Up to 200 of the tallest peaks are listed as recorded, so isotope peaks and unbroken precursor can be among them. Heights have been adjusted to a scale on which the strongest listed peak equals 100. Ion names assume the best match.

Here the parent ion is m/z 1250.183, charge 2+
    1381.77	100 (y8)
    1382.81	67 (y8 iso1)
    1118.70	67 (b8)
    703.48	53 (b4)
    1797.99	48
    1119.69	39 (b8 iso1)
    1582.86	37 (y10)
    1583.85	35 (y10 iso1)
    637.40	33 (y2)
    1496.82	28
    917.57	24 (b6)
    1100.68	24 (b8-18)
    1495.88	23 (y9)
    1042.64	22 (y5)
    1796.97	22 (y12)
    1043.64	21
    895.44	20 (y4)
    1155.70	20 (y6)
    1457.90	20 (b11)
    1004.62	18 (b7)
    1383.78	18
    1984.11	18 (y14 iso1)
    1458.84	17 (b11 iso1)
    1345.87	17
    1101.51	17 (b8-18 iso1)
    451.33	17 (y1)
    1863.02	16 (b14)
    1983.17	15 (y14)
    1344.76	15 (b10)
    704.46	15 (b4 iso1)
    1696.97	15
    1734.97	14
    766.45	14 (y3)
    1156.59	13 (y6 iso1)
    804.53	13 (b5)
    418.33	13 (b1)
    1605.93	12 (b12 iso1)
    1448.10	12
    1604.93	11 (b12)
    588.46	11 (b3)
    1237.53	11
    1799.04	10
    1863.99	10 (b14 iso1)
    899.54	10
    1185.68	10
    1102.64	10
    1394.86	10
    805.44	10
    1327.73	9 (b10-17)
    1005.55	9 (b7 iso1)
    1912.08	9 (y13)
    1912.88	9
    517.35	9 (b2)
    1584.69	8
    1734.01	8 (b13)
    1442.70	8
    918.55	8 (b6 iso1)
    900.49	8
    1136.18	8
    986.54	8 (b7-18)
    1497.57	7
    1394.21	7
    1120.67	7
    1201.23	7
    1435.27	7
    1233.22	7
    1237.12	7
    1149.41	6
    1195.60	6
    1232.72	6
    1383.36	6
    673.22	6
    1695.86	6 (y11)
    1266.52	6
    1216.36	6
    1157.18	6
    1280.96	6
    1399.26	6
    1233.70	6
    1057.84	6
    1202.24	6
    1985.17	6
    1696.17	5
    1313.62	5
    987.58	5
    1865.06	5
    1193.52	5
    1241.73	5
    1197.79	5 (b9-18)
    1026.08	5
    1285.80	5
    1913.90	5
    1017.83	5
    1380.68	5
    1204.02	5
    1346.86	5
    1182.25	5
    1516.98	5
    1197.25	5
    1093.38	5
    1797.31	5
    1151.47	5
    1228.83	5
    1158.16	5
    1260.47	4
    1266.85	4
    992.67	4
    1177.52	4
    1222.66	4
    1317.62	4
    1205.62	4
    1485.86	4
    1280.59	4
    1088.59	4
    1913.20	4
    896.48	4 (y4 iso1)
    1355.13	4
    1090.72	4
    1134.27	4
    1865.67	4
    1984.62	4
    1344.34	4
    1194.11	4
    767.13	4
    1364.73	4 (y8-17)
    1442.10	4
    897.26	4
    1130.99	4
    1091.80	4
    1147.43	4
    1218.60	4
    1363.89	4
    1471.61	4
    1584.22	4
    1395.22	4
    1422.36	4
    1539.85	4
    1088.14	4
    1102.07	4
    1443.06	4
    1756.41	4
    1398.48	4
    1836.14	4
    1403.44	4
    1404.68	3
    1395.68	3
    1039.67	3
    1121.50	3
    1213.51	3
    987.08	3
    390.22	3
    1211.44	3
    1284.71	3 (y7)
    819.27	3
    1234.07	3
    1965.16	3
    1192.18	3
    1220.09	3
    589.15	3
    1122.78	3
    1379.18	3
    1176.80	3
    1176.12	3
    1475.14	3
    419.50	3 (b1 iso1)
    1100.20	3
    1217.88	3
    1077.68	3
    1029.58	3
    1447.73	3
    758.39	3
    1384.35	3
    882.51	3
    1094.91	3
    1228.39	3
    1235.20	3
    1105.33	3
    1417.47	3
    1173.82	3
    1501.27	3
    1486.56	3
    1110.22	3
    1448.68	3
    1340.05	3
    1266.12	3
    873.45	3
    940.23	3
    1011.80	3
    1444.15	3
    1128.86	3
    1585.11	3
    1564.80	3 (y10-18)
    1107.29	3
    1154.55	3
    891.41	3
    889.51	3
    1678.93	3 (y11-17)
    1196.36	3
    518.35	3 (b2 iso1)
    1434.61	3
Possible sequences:
- [TMTpro]-IVADTLSNPELFEEWK[TMTpro] (confidence 0.99)
Modifications: a TMTpro tag on the N-terminus and a TMTpro tag on K16 | Calculated mass: 2498.3554 Da | Measured neutral mass: 2498.351 Da | Order taken from the database: none

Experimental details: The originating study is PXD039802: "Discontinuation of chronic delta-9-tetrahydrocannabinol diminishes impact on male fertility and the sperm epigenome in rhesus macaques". In terms of species, the sample is from Macaca mulatta. Conditions of this sample: run type: fraction series; material: seminal fluid; mixed conditions: pre-THC, moderate THC, heavy THC and post-discontinuation samples plus pooled reference. The digestion used trypsin. Data acquired on Orbitrap Fusion. MS2 resolution: low (0.5 m/z tolerance).